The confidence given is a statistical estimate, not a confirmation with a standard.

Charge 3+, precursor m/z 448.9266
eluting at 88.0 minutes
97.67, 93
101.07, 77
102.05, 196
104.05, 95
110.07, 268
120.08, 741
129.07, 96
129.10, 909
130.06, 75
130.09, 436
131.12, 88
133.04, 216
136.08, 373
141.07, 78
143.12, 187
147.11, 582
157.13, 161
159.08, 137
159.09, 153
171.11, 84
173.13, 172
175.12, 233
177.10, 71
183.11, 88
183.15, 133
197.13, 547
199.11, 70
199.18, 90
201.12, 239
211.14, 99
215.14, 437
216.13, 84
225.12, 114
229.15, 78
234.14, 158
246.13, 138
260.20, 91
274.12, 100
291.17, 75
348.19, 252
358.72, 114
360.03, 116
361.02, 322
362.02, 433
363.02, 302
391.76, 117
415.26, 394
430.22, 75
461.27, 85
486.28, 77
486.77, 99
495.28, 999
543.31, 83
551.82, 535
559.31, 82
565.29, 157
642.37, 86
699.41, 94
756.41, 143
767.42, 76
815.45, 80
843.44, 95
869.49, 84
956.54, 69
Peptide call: ELLC[Carbamidomethyl]IRVLGGSK, probability 0.70 / EILC[Carbamidomethyl]IRVLGGSK, probability 0.30
Neutral mass: 1343.758 Da
Matched peaks under the best match:
- a1, 102.05
- y1-18, 129.10
- y1-17, 130.09
- C(cam) immonium, 133.04
- y1, 147.11
- a2, 215.14
- y2-18, 216.13
- b2-18, 225.12
- y2, 234.14
- y3, 291.17
- y4, 348.19
- y7^2, 358.72
- y8^2, 415.26
- internal-C[Carbamidomethyl]IR, 430.22
- y5, 461.27
- y9-18^2, 486.28
- y9-17^2, 486.77
- y9^2, 495.28
- y6-17, 543.31
- y10^2, 551.82
- y7-17, 699.41
- b6-18, 767.42

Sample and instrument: Experimental condition: organism: Homo sapiens; material: dental calculus (archaeological). For digestion, trypsin was used. Fragmentation by HCD; spectra measured on Q Exactive Plus.